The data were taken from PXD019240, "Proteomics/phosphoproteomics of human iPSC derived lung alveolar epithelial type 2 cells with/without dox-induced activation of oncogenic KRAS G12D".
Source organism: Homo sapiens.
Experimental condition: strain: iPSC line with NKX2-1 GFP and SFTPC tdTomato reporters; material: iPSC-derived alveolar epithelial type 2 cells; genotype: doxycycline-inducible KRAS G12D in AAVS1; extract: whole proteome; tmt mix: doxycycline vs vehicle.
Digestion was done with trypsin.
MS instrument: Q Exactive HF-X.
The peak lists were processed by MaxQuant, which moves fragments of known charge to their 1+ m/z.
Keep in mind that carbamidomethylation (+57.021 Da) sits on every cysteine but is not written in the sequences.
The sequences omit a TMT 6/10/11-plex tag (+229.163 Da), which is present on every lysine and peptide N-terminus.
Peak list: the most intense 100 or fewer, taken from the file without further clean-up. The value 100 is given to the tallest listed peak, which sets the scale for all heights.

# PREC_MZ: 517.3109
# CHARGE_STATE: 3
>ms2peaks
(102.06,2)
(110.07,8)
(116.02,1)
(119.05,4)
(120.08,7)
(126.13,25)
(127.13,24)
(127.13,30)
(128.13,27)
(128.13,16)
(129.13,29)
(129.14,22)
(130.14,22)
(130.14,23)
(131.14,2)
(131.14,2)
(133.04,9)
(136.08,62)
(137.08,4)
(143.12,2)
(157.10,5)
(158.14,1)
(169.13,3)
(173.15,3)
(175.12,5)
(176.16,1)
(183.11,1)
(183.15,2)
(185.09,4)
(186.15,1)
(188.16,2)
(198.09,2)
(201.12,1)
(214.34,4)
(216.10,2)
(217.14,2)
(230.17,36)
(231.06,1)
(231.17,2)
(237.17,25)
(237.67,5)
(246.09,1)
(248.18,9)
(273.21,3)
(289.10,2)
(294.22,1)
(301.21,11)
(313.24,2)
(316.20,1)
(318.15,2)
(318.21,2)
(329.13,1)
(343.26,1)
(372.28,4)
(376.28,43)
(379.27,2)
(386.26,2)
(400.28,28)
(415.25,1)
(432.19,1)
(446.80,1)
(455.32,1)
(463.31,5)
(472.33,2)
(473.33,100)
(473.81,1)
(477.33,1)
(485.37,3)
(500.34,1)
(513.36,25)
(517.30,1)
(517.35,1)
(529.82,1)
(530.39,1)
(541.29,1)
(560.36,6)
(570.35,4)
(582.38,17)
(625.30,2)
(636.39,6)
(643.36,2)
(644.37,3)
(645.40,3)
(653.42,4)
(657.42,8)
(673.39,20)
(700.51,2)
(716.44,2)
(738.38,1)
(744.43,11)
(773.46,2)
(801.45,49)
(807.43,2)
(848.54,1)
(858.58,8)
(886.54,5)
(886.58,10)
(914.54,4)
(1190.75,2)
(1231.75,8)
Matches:
* AVICAGLYPK, almost certain
Mass error: +0.3 ppm; Share of listed intensity explained: 78%; Bonds covered: 9 of 9; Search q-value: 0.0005; Protein: ATP-dependent DNA/RNA helicase DHX36 (DHX36, Q9H2U1); Location: 833-842; Measured neutral mass: 1548.911 Da; Residues the ladder does not order: none
Fragment matches: y1 at 376.28; y2 at 473.33; y2^2+ at 237.17; y3 at 636.39; b1 at 301.21; b2 at 400.28; b3 at 513.36; b4 at 673.39; b5 at 744.43; b6 at 801.45; b7 at 914.54; y2-H2O at 455.32; a1 at 273.21; a2 at 372.28; a3 at 485.37; a4 at 645.40; a5 at 716.44; a6 at 773.46; a7 at 886.54; internal-CAG at 289.10; immonium C(cam) at 133.04; immonium Y at 136.08; intact tag at 230.17; reporter ion at 126.13; reporter ion at 127.13; reporter ion at 127.13; reporter ion at 128.13; reporter ion at 128.13; reporter ion at 129.13; reporter ion at 129.14; reporter ion at 130.14; reporter ion at 130.14; reporter ion at 131.14; reporter ion at 131.14; immonium Y isotope at 137.08; intact tag isotope at 231.17; y2^2+ isotope at 237.67